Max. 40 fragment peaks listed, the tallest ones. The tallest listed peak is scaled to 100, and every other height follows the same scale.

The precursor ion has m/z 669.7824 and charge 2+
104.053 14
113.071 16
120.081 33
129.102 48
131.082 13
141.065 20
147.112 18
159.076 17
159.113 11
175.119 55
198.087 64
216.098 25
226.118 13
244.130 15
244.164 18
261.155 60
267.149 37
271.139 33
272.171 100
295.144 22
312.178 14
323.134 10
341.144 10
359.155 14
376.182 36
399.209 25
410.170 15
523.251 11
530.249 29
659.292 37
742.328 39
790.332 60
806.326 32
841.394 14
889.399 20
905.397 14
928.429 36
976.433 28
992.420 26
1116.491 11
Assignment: GTGM[Oxidation]SVMEMSHR (confidence 80%); alternatively GTGMSVM[Oxidation]EMSHR (confidence 20%)
The doubt is over which residue is modified.
Assigned peaks for the leading candidate:
104.053 imm M
131.082 a2
141.065 b2-H2O
159.076 b2
175.119 y1
198.087 b3-H2O
216.098 b3
312.178 y2
399.209 y3
530.249 y4
659.292 y5
790.332 y6
889.399 y7
976.433 y8
1116.491 y10-CH4SO

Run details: Organism: Prorocentrum donghaiense. Metaproteomic comparison of field-collected cells of the bloom-forming marine dinoflagellate Prorocentrum donghaiense at non-bloom, mid-bloom and late-bloom stages, asking how high biomass growth is sustained under low CO2 and inorganic nutrients. The deposited runs appear to be high-pH fractions of peptide samples. Sample conditions: material: cells (field phytoplankton); setting: coastal sea, dinoflagellate bloom area; extract: tryptic peptides, high-pH reversed-phase fraction. The peptides result from digestion with trypsin. Spectra were recorded on Q Exactive HF using HCD fragmentation.